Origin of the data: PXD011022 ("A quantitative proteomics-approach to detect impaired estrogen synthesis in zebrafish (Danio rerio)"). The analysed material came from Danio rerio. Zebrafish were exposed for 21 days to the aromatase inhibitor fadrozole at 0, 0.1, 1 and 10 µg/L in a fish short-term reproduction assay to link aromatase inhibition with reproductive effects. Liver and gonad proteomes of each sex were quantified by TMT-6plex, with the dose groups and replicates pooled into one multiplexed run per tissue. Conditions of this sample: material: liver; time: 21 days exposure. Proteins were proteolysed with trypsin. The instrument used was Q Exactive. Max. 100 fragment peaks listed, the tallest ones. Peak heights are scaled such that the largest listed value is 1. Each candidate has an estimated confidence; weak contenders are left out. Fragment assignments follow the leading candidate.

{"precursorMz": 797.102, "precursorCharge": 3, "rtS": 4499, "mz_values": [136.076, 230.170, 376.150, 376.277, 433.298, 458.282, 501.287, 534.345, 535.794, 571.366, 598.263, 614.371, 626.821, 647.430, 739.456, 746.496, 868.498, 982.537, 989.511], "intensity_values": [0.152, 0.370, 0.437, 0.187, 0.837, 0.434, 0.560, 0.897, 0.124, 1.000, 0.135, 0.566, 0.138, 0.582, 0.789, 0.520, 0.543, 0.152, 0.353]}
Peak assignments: 230.170 whole tag, 376.277 y1, 433.298 y2, 458.282 b2, 534.345 y3, 571.366 b3, 647.430 y4, 739.456 b5, 746.496 y5, 868.498 b6, 982.537 b7
Proposed sequence: [+229.1629]-IDLPAENSNSEMIVITGK[+229.1629]
Probability: 99%
Formula: C98[13C]8H179N23[15N]2O34S
Calculated monoisotopic mass: 2388.2976 Da
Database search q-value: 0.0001
Stretches of unproven order: I1-D2, P4-A5, S8-I13